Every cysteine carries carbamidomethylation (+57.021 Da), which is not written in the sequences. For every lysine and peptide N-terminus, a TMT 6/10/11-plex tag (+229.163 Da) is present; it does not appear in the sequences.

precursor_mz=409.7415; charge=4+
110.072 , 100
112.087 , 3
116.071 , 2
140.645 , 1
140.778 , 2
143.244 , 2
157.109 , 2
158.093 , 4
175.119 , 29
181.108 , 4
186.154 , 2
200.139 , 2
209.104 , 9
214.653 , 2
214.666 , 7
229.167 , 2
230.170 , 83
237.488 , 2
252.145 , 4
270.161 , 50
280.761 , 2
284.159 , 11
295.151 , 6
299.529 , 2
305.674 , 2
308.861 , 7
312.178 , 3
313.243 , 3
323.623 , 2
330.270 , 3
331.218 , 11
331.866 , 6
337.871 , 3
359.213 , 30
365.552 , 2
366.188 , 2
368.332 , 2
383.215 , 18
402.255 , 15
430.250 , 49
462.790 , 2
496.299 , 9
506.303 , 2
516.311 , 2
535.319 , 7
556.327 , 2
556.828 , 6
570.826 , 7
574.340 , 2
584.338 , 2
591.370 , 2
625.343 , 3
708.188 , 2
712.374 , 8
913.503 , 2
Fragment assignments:
175.119 → y1
312.178 → y2
383.215 → y3
496.299 → y4
625.343 → y5
712.374 → y6
535.319 → y7^2
359.213 → b1
430.250 → b2
284.159 → b3^2
462.790 → b4^2
308.861 → b4^3
506.303 → b5^2
337.871 → b5^3
570.826 → b6^2
157.109 → y1-H2O
158.093 → y1-NH3
295.151 → y2-NH3
366.188 → y3-NH3
331.218 → a1
402.255 → a2
181.108 → int. AH-CO
209.104 → int. AH
556.327 → int. KSE-H2O
574.340 → int. KSE
110.072 → Imm-H
112.087 → Imm-R-NH3
230.170 → cleaved tag
Peptide candidates:
  EAHKSEIAHR: 0.99
Mods: only the fixed ones
Monoisotopic mass: 1634.9258 Da
Precursor mass error: +6.7 ppm
Bonds covered: 9 of 9
Source protein: Albumin (Alb, P07724)
Taxon: Mus musculus
Measured neutral mass: 1634.937 Da
Order not fixed by the main ion series: none

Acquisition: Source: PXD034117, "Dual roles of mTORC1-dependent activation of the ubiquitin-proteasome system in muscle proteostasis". The sample was obtained from Mus musculus. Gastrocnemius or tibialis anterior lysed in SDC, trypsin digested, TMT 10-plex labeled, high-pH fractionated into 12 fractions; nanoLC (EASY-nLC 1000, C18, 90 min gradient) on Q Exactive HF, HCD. Sample conditions: material: skeletal muscle. Protease for the digest: trypsin. Which instrument? Q Exactive HF.